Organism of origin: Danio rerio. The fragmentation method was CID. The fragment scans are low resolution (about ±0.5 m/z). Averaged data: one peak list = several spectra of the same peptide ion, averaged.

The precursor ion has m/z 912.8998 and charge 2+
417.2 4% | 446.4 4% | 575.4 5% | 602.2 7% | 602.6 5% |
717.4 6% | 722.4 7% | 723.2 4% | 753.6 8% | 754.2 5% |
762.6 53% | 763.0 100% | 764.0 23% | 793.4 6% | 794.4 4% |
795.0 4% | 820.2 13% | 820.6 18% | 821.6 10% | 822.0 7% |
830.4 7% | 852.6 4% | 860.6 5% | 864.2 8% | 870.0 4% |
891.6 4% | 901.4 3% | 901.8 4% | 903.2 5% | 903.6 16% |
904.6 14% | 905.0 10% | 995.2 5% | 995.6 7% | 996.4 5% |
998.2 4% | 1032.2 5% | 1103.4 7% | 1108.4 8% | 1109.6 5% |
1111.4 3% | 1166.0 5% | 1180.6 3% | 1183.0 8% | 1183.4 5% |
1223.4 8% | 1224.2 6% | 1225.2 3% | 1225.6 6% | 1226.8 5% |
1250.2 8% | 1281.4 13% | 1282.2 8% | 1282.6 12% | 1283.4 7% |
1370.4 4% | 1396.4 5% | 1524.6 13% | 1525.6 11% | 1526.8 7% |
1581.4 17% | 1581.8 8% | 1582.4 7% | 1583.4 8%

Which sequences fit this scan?
- NADPGFDLSDAFESDPK, probability 99%

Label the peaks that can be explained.
602.2  b6
722.4  y6
763.0  y14 2+
793.4  y7
794.4  y7 isotope
820.6  y15 2+
830.4  b8
903.6  p-H2O 2+
995.2  y9
1032.2  b10
1103.4  b11
1108.4  y10
1109.6  y10 isotope
1223.4  y11
1370.4  y12
1524.6  y14
1525.6  y14 isotope
1581.4  b15